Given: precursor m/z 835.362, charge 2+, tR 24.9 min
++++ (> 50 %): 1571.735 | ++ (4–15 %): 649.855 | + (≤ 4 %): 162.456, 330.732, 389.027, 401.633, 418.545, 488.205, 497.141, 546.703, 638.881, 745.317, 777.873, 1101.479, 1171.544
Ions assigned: b9 1101.479, b4 488.205, b6 745.317
Peptide: TRDDQELQDVQS[+79.9663]R
Estimated probability: 0.90
Calculated mass: 1668.7105 Da
Share of listed intensity explained: 5%
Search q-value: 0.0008
Precursor neutral mass: 1668.709 Da
Order not shown by the fragments: T1-D4, Q5-E6, L7-D9, V10-R13

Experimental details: Material from Carassius carassius was analysed. Experimental condition: material: brain; extract: phosphopeptides (TiO2 enrichment). Proteolysis was carried out with trypsin. For these measurements the instrument was Q Exactive.